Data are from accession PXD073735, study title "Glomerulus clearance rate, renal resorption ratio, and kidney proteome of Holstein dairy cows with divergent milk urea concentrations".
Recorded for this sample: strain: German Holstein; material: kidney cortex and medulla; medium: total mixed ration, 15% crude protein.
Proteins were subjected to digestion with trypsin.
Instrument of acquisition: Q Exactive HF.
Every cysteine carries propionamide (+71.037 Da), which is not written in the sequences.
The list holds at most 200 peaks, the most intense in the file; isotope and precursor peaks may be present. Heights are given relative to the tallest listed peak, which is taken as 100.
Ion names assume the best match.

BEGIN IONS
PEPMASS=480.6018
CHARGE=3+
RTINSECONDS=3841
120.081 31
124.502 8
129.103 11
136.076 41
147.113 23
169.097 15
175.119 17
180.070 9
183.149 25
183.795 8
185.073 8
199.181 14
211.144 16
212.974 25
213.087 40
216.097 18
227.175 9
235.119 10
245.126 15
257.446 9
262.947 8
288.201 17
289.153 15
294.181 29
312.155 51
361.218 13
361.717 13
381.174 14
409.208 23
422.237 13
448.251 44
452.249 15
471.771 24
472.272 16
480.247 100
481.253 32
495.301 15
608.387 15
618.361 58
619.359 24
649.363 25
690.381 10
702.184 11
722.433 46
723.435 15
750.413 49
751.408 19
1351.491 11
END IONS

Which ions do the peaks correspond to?
y1 = 147.113; y2 = 294.181; y3 = 422.237; y5 = 649.363; y6 = 750.413; y12 3+ = 448.251; b2 = 213.087; b3 = 312.155; b4 = 409.208; b7 = 690.381; y1-H2O = 129.103; y8-H2O 2+ = 471.771; imm. F = 120.081; y8-H2O 2+ isotope = 472.272

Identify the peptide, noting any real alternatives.
PDVPAPLTNLQFK, very strong